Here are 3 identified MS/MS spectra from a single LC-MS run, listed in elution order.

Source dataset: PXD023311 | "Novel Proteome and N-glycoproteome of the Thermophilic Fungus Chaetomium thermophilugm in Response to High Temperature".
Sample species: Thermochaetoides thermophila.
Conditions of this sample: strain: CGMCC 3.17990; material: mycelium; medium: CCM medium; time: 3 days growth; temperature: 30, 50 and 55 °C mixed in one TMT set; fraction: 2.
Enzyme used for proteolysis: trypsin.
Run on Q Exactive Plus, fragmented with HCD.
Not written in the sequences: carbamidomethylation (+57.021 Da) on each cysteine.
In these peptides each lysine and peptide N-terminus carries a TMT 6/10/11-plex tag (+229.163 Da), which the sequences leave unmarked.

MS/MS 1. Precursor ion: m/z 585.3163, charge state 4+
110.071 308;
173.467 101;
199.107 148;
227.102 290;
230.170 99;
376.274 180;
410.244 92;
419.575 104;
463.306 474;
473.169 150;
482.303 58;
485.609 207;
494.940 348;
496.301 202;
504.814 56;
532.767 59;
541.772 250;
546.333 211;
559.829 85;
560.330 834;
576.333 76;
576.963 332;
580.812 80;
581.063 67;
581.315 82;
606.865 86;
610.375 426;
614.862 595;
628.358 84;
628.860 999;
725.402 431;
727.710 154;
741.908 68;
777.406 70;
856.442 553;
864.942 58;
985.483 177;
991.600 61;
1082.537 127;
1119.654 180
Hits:
  KFQEQHPEMDFSK (99%)
Explained peaks:
mz,ion
376.274,y1
463.306,y2
610.375,y3
725.402,y4
856.442,y5
985.483,y6
1082.537,y7
541.772,y7^2+
991.600,b4
496.301,b4^2+
1119.654,b5
560.330,b5^2+
628.860,b6^2+
419.575,b6^3+
741.908,b8^2+
494.940,b8^3+
864.942,b10^2+
576.963,b10^3+
532.767,y7-H2O^2+
580.812,precursor-H2O^4+
581.063,precursor-NH3^4+
199.107,int. PE-CO
227.102,int. PE
473.169,int. PEMD
110.071,H immonium
230.170,tag ion
581.315,precursor-NH3^4+ isotope

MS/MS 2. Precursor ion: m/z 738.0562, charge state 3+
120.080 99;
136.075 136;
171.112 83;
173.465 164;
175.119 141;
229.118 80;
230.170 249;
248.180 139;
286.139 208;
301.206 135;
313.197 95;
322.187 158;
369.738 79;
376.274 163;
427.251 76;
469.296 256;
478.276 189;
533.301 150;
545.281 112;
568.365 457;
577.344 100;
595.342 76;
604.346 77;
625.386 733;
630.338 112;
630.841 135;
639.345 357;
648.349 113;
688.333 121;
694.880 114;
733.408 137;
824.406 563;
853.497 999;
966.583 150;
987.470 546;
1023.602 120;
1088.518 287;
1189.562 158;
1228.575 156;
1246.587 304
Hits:
  APAVGIDLGTTYSCVGVFR (99%)
Explained peaks:
mz,ion
175.119,y1
322.187,y2
478.276,y4
577.344,y5
824.406,y7
987.470,y8
1088.518,y9
1189.562,y10
1246.587,y11
301.206,b1
469.296,b3
568.365,b4
625.386,b5
853.497,b7
966.583,b8
1023.602,b9
1228.575,y11-H2O
171.112,int. AV
229.118,int. ID
286.139,int. GID
120.080,F immonium
136.075,Y immonium
230.170,tag ion

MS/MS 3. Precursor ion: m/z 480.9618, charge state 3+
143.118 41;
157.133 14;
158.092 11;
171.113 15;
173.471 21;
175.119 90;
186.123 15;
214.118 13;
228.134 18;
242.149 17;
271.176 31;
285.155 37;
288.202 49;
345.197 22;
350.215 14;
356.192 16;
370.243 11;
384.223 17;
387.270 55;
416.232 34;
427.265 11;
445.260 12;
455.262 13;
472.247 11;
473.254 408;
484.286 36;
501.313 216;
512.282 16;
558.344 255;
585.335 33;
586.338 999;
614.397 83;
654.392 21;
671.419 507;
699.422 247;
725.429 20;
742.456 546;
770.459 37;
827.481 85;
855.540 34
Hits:
  DAGLIAGLNVLR (99%)
Explained peaks:
mz,ion
175.119,y1
288.202,y2
387.270,y3
501.313,y4
614.397,y5
671.419,y6
742.456,y7
855.540,y8
345.197,b1
416.232,b2
473.254,b3
586.338,b4
699.422,b5
770.459,b6
827.481,b7
158.092,y1-NH3
271.176,y2-NH3
370.243,y3-NH3
484.286,y4-NH3
654.392,y6-NH3
725.429,y7-NH3
445.260,a3
558.344,a4
143.118,int. GL-CO
171.113,int. GL
186.123,int. NV-CO
214.118,int. NV
228.134,int. LN
242.149,int. AGL
285.155,int. GLN
356.192,int. AGLN
384.223,int. GLNV